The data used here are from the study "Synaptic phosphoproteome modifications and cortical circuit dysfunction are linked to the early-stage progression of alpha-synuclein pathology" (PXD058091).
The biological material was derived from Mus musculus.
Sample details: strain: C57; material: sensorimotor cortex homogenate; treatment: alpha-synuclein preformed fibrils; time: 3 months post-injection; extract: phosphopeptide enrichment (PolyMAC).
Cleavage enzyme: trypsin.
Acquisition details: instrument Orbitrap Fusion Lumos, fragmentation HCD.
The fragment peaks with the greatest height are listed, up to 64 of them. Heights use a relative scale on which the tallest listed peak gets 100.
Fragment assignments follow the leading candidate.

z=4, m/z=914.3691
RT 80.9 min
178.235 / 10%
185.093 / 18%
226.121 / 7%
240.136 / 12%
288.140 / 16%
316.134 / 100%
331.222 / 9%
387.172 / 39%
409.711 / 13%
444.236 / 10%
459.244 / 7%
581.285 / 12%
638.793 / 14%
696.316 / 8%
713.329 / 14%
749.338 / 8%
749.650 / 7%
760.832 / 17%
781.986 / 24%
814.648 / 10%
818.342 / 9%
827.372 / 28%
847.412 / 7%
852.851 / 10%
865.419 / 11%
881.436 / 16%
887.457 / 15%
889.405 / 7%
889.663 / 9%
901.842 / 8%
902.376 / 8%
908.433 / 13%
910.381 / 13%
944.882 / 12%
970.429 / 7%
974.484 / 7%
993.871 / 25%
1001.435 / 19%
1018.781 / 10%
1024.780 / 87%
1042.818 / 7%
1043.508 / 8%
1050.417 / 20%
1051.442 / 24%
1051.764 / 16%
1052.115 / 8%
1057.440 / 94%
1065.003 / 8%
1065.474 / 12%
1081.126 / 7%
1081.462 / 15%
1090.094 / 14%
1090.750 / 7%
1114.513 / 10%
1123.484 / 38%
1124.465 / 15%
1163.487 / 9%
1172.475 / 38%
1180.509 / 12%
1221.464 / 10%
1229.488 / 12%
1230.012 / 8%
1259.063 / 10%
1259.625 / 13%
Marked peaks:
mz,ion
331.222,y_2
226.121,y_5+++
409.711,y_7++
459.244,y_8++
581.285,y_10++
638.793,y_11++
696.316,y_12++
760.832,y_13++
818.342,y_14++
901.842,y_15++
1221.464,y_20++
814.648,y_20+++
1090.094,y_31+++
185.093,b_2
316.134,b_3
387.172,b_4
852.851,y_15-H3PO4++
910.381,y_16-H3PO4++
993.871,y_17-H3PO4++
1050.417,y_18-H3PO4++
1172.475,y_20-H3PO4++
1229.488,y_21-H3PO4++
1081.462,b_14-H2O
288.140,a_3
Assignment: [+42.0106]-AAMAPGGGGSGSGVNPFLS[+79.9663]DS[+79.9663]DEDDDEVAATEDRR
Assignment confidence: 99%
Elemental formula: C140H218N42O67P2S; Monoisotopic mass: 3653.4138 Da; Share of listed intensity explained: 41%; Protein match: RAB11-binding protein RELCH (Relch, Q148V7); Observed mass: 3653.447 Da; Order not fixed by the main ion series: A1-A2, P5-N15, P16-D20, D26-E27, T31-D33